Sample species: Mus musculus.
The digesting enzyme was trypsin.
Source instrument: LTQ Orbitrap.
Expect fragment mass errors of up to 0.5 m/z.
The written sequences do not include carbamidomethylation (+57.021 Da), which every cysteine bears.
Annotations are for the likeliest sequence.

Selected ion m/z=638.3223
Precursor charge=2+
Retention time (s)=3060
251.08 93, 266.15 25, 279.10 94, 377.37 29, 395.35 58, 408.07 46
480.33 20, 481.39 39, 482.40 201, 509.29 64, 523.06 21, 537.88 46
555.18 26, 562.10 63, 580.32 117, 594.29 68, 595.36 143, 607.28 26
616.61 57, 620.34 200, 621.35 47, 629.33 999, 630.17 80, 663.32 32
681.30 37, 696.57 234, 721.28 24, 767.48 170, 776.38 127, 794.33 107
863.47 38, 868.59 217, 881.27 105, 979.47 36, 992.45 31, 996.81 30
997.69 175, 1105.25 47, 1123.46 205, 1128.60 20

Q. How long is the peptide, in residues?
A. 11 residues long.

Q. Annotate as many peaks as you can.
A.
ion	m/z
y2 +IK(+6)	266.15
y3 +E	395.35
y4 +S	482.40
y5 +L	595.36
y6 +T	696.57
y7 +A	767.48
y8 +T	868.59
y9 +E	997.69
b2 +DY	279.10
b3 +E	408.07
b4 +T	509.29
b5 +A	580.32
b6 +T	681.30
b7 +L	794.33
b8 +S	881.27
b10 +EI	1123.46
y3-H2O	377.37
y9-H2O	979.47
b6-H2O	663.32
b7-H2O	776.38
b8-H2O	863.47
b9-H2O	992.45
a2	251.08
a4	481.39
precursor-H2O^2	629.33

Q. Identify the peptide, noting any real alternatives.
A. DYETATLSEIK(+6) (confident, 99%)

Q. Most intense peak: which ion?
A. You are looking at precursor-H2O^2 at m/z 629.33, which corresponds to the whole peptide after loss of water.